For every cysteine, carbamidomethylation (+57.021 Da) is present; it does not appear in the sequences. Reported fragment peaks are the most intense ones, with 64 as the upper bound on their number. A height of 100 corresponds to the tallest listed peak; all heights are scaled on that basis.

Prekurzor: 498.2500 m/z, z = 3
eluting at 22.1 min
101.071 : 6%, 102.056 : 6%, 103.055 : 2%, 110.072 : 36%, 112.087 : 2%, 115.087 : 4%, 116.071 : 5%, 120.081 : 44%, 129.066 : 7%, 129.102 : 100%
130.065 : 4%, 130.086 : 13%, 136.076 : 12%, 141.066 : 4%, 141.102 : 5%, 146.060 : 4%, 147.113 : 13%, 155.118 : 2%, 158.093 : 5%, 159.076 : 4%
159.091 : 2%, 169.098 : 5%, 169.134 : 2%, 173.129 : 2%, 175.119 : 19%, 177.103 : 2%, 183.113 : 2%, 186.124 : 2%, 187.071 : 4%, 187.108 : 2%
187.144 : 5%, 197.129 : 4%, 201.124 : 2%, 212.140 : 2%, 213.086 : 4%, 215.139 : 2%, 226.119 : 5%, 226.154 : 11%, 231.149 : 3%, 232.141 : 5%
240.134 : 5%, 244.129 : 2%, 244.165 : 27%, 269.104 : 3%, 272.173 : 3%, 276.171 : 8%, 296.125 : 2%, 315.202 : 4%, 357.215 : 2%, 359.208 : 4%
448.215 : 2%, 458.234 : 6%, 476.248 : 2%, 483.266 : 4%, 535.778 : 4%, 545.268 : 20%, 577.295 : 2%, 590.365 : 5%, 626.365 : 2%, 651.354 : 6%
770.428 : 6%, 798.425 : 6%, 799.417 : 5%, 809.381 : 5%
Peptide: FKM(+15.99)PDMHFKAPK
Est. probability: 0.80
Not ruled out: FKMPDM(+15.99)HFKAPK (prob. 0.10)
Too few site-determining ions to place the modification firmly.
Protein: Neuroblast differentiation-associated protein AHNAK (AHNAK, Q09666) | Taxon: Homo sapiens | Precursor neutral mass: 1491.728 Da
Peaks accounted for for the leading candidate: 110.07 (imm H), 120.08 (imm F), 129.10 (y1-H2O+), 130.09 (y1-NH3+), 147.11 (y1+), 226.15 (y2-H2O+), 244.17 (y2+), 276.17 (b2+), 315.20 (y3+), 359.21 (b3-CH4SO+), 535.78 (y9++), 590.37 (y5+)

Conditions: The sample comes from Homo sapiens. The sample: material: primary fibroblasts; treatment: interleukin 1-beta; extract: cytoplasmic fraction; method: Q Exactive, data-dependent, label-free. Digestion enzyme: trypsin. For these spectra the fragmentation method was HCD.